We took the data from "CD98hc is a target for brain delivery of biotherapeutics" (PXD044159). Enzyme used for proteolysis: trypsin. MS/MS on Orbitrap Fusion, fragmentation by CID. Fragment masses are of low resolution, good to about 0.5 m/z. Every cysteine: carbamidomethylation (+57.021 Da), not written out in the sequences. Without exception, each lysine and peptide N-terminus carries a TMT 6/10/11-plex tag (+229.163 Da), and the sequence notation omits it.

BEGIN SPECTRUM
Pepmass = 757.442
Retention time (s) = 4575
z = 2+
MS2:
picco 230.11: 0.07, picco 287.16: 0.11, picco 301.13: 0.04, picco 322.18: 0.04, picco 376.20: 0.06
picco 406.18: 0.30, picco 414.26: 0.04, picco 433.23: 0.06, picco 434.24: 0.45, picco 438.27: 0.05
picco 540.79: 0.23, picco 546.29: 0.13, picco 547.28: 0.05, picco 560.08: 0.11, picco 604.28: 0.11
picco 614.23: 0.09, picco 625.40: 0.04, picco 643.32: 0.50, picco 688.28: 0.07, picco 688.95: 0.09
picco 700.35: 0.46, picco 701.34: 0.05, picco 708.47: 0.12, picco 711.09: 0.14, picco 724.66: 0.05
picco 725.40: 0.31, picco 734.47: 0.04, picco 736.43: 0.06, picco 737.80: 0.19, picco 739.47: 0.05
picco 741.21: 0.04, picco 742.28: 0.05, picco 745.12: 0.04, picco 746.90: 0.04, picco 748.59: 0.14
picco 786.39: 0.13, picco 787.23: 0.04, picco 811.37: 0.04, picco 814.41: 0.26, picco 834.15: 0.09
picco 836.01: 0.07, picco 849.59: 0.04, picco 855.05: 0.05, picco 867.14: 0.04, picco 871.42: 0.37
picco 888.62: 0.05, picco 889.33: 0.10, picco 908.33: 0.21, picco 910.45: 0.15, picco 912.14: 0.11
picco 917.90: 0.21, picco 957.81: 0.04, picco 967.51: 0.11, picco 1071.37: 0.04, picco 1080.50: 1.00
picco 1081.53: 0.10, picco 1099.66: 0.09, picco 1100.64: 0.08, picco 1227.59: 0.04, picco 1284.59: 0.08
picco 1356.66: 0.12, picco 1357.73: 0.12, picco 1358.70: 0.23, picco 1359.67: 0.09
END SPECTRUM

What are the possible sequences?
GFP[+15.9949]GPLGPP[+15.9949]GK - very likely, 90%

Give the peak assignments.
287.16 (b1) | 376.20 (y1) | 406.18 (a2) | 433.23 (y2) | 434.24 (b2) | 540.79 (y9^2) | 546.29 (y3) | 547.28 (b3) | 604.28 (b4) | 614.23 (y10^2) | 625.40 (y4-H2O) | 643.32 (y4) | 700.35 (y5) | 701.34 (b5) | 748.59 (p-H2O^2) | 786.39 (a6) | 814.41 (b6) | 871.42 (b7) | 910.45 (y7) | 967.51 (y8) | 1080.50 (y9) | 1081.53 (b9) | 1227.59 (y10)

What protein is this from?
Collagen alpha-4(IV) chain (COL4A4, P53420), residues 613 to 623.

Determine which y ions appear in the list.
y1, y2, y3, y4, y5, y7, y8, y9 and y10.

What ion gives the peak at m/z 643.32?
The peak at m/z 643.32 is the ion y4, which here means the last 4 residues (PPGK), charge 1+.